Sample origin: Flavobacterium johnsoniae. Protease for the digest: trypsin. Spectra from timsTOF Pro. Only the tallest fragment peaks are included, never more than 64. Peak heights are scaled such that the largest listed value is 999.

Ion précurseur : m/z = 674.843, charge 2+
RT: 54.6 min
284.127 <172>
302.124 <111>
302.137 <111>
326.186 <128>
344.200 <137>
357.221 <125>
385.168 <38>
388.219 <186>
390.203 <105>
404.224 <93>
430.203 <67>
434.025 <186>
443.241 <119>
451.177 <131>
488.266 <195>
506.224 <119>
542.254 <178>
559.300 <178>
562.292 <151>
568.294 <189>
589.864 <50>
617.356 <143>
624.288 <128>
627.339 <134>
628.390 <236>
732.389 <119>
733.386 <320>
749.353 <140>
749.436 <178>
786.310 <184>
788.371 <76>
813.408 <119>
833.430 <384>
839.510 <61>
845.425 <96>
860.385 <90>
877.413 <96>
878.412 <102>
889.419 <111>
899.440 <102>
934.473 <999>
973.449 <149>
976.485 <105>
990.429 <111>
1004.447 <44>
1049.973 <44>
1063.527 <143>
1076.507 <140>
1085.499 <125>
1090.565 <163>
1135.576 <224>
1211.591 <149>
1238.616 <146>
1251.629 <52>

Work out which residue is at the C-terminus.
Lysine, K.

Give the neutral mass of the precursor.
In daltons, 1347.671, from (m/z − 1.00728) × 2.

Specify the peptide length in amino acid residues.
It has 12 residues.

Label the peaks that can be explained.
y5 (617.356) | y6 +D (732.389) | y7 +T (833.430) | y8 +T (934.473) | b3 +VDS (302.137) | b8 (845.425) | y3-18 (357.221) | y10-17^2 (559.300) | b3-18 (284.127) | b10-18 (1085.499)

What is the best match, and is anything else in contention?
VDSLTTDIEEVK - 0.99

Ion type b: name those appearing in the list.
b3 and b8.

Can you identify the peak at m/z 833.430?
Identity of m/z 833.430: y7 - the last 7 residues (TDIEEVK), charge 1+.

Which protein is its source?
Late embryogenesis abundant protein (SAMN05444388_101126, A0A1M6RQP1), residues 39 to 50.